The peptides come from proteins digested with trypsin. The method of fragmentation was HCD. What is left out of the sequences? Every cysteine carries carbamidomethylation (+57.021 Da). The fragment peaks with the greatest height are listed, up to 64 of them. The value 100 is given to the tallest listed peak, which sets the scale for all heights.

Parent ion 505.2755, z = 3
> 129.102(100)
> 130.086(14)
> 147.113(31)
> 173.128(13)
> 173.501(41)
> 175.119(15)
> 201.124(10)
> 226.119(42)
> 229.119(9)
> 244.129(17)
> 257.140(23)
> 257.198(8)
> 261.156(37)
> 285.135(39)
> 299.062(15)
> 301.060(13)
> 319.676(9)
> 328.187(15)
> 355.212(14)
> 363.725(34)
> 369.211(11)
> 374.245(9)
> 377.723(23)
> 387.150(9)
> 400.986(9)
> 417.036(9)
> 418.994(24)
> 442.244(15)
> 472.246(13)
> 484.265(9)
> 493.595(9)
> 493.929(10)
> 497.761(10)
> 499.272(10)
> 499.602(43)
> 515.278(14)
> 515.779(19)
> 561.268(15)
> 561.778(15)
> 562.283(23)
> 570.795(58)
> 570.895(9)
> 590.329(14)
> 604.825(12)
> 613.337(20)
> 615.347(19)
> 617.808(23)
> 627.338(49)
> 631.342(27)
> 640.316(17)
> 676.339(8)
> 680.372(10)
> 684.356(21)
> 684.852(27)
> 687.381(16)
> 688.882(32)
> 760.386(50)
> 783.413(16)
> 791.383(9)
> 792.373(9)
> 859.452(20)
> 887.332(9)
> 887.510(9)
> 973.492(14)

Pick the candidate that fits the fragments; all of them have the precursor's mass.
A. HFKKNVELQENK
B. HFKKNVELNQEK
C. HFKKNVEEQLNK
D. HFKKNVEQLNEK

C fits best. b and y ions matched in the spectrum: 14 for A, 12 for B, 16 for C and 12 for D.

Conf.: 0.99
Matched peaks:
- y(1)-H2O, 129.102
- b(9)++, 570.795
- y(6), 760.386
- b(10)++, 627.338
- precursor-NH3+++, 499.602
- b(2), 285.135
- y(2), 261.156
- y(11)++, 688.882
- y(1), 147.113
- y(5), 631.342
- b(11)++ isotope, 684.852
- b(9)-NH3++, 562.283
- b(6)++, 377.723
- a(2), 257.140
- b(11)++, 684.356
- y(5)-H2O, 613.337
- y(7), 859.452
- y(10)++, 615.347
- y(2)-NH3, 244.129
- b(7)++, 442.244
- b(5)++, 328.187
- y(1)-NH3, 130.086
- y(8), 973.492
- b(6)-NH3++, 369.211
- internal-VE-CO, 201.124
- precursor-H2O+++, 499.272
- y(11)-NH3++, 680.372
- b(8)-H2O++, 497.761
- b(5)-NH3++, 319.676
- internal-VE, 229.119
- y(3), 374.245
- internal-EEQ, 387.150
- internal-KK, 257.198